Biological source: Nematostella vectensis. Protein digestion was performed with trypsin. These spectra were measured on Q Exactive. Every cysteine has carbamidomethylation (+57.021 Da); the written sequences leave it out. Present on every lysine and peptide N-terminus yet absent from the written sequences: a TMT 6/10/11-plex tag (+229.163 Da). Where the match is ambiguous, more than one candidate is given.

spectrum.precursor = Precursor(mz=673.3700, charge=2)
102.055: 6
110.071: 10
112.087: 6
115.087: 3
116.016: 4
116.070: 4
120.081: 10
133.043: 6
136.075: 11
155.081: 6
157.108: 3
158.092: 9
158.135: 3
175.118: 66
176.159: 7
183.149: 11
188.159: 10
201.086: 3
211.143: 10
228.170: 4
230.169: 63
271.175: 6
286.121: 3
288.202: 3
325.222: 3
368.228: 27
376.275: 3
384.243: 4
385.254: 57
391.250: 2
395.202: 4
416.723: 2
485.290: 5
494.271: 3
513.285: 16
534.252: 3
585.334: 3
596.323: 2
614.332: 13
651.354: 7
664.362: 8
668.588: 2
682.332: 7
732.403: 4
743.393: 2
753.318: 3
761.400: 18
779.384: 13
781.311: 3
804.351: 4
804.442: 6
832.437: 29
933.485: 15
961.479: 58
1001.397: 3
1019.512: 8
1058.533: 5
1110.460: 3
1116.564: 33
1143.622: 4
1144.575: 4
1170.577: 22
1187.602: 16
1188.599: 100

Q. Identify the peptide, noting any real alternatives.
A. PGETFAEPLR
Match probability: 99%
Runners-up: nothing close

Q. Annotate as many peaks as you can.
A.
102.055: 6 E immonium
110.071: 10 ?
112.087: 6 R-NH3 immonium
115.087: 3 ?
116.016: 4 ?
116.070: 4 ?
120.081: 10 F immonium
133.043: 6 ?
136.075: 11 ?
155.081: 6 ?
157.108: 3 y_1-H2O
158.092: 9 y_1-NH3
158.135: 3 ?
175.118: 66 y_1
176.159: 7 ?
183.149: 11 int. PL-CO
188.159: 10 ?
201.086: 3 int. AE
211.143: 10 int. PL
228.170: 4 ?
230.169: 63 whole tag
271.175: 6 y_2-NH3
286.121: 3 ?
288.202: 3 y_2
325.222: 3 ?
368.228: 27 y_3-NH3
376.275: 3 ?
384.243: 4 b_2
385.254: 57 y_3
391.250: 2 ?
395.202: 4 ?
416.723: 2 ?
485.290: 5 a_3
494.271: 3 ?
513.285: 16 b_3
534.252: 3 ?
585.334: 3 y_5
596.323: 2 b_4-H2O
614.332: 13 b_4
651.354: 7 ?
664.362: 8 precursor-H2O^2
668.588: 2 ?
682.332: 7 ?
732.403: 4 y_6
743.393: 2 b_5-H2O
753.318: 3 ?
761.400: 18 b_5
779.384: 13 ?
781.311: 3 ?
804.351: 4 ?
804.442: 6 a_6
832.437: 29 b_6
933.485: 15 a_7
961.479: 58 b_7
1001.397: 3 ?
1019.512: 8 y_9
1058.533: 5 b_8
1110.460: 3 ?
1116.564: 33 ?
1143.622: 4 ?
1144.575: 4 ?
1170.577: 22 ?
1187.602: 16 ?
1188.599: 100 ?

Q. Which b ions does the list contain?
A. b2, b3, b4, b5, b6, b7 and b8.

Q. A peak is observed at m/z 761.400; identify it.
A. It is b_5 at m/z 761.400: the first 5 residues (PGETF), charge 1+.